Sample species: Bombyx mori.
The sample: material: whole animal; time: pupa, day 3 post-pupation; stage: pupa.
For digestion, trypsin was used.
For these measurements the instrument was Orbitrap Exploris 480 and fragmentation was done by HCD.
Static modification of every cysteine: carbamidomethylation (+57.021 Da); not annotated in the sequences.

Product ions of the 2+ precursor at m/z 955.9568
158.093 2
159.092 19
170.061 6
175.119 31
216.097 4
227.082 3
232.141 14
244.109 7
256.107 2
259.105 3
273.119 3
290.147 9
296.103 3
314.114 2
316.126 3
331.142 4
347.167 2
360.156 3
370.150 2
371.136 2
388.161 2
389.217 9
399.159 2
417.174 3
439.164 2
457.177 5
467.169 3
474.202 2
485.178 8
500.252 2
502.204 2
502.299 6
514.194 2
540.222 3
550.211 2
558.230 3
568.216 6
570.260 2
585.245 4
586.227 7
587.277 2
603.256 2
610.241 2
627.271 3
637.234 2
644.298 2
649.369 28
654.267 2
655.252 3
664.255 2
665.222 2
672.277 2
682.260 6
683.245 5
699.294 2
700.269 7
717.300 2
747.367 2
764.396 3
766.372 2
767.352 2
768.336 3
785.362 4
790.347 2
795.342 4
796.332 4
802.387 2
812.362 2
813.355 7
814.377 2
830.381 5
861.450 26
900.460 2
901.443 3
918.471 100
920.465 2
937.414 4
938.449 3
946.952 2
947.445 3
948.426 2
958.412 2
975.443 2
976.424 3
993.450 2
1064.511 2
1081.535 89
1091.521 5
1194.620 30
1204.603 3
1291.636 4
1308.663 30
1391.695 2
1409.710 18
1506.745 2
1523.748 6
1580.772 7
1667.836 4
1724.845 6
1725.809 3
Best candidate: WGSGNTNLYGPDFLVDR
Confidence: near certain, 99%
Mods: none | Chemical formula: C86H123N23O27 | Calculated monoisotopic mass: 1909.8959 Da | Mass error: +1.7 ppm | Matched intensity: 77% | Bonds covered: 16 of 16 | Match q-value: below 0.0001 | Observed mass: 1909.899 Da
Fragment annotation:
| m/z | ion |
|---|---|
| 158.093 | y1-NH3 |
| 159.092 | imm. W |
| 175.119 | y1 |
| 216.097 | internal NT |
| 244.109 | b2 |
| 259.105 | internal SGN |
| 273.119 | y2-NH3 |
| 290.147 | y2 |
| 316.126 | internal GSGN |
| 331.142 | b3 |
| 360.156 | internal PDF |
| 370.150 | b4-H2O |
| 388.161 | b4 |
| 389.217 | y3 |
| 485.178 | b5-NH3 |
| 502.204 | b5 |
| 502.299 | y4 |
| 585.245 | b6-H2O |
| 586.227 | b6-NH3 |
| 603.256 | b6 |
| 649.369 | y5 |
| 699.294 | b7-H2O |
| 700.269 | b7-NH3 |
| 717.300 | b7 |
| 747.367 | y6-NH3 |
| 764.396 | y6 |
| 802.387 | a8 |
| 812.362 | b8-H2O |
| 813.355 | b8-NH3 |
| 830.381 | b8 |
| 861.450 | y7 |
| 900.460 | y8-H2O |
| 901.443 | y8-NH3 |
| 918.471 | y8 |
| 946.952 | parent-H2O++ |
| 947.445 | parent-NH3++ |
| 975.443 | b9-H2O |
| 976.424 | b9-NH3 |
| 993.450 | b9 |
| 1064.511 | y9-NH3 |
| 1081.535 | y9 |
| 1194.620 | y10 |
| 1291.636 | y11-NH3 |
| 1308.663 | y11 |
| 1391.695 | y12-H2O |
| 1409.710 | y12 |
| 1523.748 | y13 |
| 1580.772 | y14 |
| 1724.845 | y16 |